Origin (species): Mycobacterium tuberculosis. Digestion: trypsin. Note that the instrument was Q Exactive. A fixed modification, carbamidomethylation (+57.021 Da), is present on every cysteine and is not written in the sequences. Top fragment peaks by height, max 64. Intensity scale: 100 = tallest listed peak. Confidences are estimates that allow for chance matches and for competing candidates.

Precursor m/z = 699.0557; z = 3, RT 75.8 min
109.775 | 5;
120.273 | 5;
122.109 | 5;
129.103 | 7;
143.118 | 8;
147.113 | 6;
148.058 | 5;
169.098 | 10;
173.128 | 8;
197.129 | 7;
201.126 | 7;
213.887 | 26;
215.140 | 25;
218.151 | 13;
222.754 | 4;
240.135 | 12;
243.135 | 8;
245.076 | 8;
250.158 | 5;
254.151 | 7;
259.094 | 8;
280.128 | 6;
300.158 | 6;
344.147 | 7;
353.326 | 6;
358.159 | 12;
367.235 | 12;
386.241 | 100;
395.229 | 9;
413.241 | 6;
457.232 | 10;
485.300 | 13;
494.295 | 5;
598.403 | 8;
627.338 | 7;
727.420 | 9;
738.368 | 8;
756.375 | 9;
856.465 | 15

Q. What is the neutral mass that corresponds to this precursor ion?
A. The m/z less the proton mass (1.00728), all multiplied by 3, is 2094.145 Da.

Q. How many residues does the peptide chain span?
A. 20 residues long.

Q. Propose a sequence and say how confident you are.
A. EIGLVDELVATVEELVPAAK (very strong)

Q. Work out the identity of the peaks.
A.
y1-H2O	129.103
y1	147.113
int(PA)	169.098
int(VP)	197.129
y2-NH3	201.126
a2	215.140
y2	218.151
int(PAA)	240.135
b2	243.135
int(DE)	245.076
int(EE)	259.094
b3	300.158
int(VDE)	344.147
int(DEL)	358.159
y4	386.241
b4-H2O	395.229
b4	413.241
int(LVDE)	457.232
b5-H2O	494.295
y6	598.403
b6	627.338
b7-H2O	738.368
b7	756.375

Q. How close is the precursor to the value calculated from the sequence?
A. Error -0.3 ppm vs. calculated m/z 699.0559.